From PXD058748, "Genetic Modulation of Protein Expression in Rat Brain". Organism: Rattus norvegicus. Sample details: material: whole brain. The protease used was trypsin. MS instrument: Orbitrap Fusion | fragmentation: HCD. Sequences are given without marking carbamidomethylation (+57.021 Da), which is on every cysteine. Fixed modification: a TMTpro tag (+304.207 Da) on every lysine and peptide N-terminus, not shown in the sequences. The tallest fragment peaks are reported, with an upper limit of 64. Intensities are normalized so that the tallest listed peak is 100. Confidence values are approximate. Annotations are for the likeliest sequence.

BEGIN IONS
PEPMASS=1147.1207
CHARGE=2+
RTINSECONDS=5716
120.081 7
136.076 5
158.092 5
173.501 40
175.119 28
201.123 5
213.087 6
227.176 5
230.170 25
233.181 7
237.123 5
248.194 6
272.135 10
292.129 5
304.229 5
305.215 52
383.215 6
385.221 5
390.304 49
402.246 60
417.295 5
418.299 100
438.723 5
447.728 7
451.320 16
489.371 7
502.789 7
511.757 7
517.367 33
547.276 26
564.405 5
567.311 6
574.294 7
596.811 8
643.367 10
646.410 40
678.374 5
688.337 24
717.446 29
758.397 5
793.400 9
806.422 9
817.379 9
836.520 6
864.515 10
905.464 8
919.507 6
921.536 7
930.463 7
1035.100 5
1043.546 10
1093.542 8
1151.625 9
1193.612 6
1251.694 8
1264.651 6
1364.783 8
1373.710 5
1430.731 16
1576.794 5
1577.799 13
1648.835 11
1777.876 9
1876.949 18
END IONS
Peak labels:
- 175.119: y1
- 402.246: y3
- 574.294: y5
- 688.337: y6
- 817.379: y7
- 930.463: y8
- 1043.546: y9
- 1576.794: y14
- 418.299: b1
- 517.367: b2
- 646.410: b3
- 717.446: b4
- 864.515: b5
- 921.536: b6
- 1151.625: b8
- 158.092: y1-NH3
- 272.135: y2-NH3
- 385.221: y3-NH3
- 390.304: a1
- 489.371: a2
- 836.520: a5
- 227.176: int. LL
- 120.081: imm. F
- 305.215: intact tag
Rank 1: IVEAFGTEVLLENGDINR [very high]
Mods: only the fixed ones
Elemental formula: C95[13C]7H166N24[15N]2O33
Calculated monoisotopic mass: 2292.2286 Da
Bonds covered: 14 of 17
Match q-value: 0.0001
Taxon: Rattus norvegicus
Order not fixed by the main ion series: T7-E8, G14-D15, I16-N17